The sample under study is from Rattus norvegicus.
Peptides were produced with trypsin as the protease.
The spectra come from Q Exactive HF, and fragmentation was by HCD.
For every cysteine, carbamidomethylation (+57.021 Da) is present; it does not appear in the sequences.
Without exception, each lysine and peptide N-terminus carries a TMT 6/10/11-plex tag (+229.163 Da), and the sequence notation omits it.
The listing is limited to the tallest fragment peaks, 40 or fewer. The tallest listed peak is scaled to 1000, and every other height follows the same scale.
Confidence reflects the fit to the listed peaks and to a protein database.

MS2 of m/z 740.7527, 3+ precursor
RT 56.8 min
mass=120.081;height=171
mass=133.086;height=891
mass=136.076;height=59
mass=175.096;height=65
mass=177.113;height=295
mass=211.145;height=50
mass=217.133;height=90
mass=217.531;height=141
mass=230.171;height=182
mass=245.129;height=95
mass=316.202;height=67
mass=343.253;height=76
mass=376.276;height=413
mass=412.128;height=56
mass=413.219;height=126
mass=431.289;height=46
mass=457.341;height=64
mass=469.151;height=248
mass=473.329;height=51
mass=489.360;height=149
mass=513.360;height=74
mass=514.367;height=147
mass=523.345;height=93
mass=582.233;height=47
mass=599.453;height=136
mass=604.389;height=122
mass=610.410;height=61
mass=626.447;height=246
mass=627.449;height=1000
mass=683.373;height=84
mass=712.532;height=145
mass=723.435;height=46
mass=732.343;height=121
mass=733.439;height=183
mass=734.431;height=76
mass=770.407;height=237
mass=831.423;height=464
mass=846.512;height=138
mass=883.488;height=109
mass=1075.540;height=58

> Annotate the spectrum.
  831.423 b_5
  376.276 y_1
  733.439 y_4
  230.171 cleaved tag
  120.081 immonium F
  489.360 y_2
  846.512 y_5
  604.389 y_3
  1075.540 b_7

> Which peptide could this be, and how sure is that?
{"QMDQVPFVSLIEDLK": "confident, 99%"}

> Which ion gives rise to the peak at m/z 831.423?
The peak at m/z 831.423 is b_5: the first 5 residues (QMDQV), charge 1+.

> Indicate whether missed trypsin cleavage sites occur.
No site was missed.